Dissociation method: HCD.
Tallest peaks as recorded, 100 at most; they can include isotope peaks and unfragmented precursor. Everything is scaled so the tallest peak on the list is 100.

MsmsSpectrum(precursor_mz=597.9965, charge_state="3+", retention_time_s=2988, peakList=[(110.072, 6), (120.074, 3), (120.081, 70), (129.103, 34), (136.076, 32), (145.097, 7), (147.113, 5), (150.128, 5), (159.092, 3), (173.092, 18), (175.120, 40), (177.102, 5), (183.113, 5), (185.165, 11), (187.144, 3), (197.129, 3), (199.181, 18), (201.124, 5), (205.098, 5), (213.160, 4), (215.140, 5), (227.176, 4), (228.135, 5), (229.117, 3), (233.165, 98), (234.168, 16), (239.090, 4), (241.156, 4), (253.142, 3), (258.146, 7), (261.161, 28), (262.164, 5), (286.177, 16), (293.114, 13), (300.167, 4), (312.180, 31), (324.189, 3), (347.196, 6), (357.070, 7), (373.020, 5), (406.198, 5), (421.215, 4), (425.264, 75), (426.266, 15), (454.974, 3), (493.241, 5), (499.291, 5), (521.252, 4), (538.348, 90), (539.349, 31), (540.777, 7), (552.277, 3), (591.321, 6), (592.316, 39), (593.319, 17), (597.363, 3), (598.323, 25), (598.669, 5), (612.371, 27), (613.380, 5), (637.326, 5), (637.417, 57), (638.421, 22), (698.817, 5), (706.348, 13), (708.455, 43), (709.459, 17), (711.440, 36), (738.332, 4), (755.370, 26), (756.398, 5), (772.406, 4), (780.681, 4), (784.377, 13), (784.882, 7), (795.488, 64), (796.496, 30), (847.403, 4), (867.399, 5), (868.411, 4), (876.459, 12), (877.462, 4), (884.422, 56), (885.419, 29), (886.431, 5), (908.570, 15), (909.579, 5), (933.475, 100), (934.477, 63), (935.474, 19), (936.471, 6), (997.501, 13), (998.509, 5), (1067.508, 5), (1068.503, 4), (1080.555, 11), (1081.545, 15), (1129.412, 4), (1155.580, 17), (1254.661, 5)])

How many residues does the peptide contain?
Length: 16 residues.

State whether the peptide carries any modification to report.
No modification to report.

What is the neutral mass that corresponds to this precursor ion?
Multiplying (m/z − 1.00728) by 3 gives a neutral mass of 1790.968 Da.

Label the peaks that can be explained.
y1: 175.120
y2: 312.180
y3: 425.264
y4: 538.348
y5: 637.417
y6: 708.455
y7: 795.488
y8: 908.570
b5: 493.241
b6: 592.316
b7: 755.370
b8: 884.422
b9: 997.501
b11: 1155.580
y4-17(2+): 261.161
b8-17: 867.399
b10-17: 1067.508
int(LS-18): 183.113
int(VL-28): 185.165
int(LI-28): 199.181
int(LS): 201.124
int(VL): 213.160
int(LI): 227.176
int(SAV): 258.146
int(YE): 293.114
int(YEL): 406.198
immonium H: 110.072
immonium Y: 136.076
y3+i: 426.266
y4+i: 539.349
b6+i: 593.319
y5+i: 638.421
y6+i: 709.459
y7+i: 796.496
b8+i: 885.419
y8+i: 909.579
b9+i: 998.509
b10-17+i: 1068.503

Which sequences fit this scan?
1. KGGSYVYELSAVLIHR | very high, 99%

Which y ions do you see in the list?
y1, y2, y3, y4, y5, y6, y7 and y8.

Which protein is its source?
Ubiquitin carboxyl-terminal hydrolase 48 (USP48, Q86UV5), residues 330 to 345.

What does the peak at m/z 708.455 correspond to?
m/z 708.455 is assigned as y6, that is, the last 6 residues (AVLIHR), charge 1+.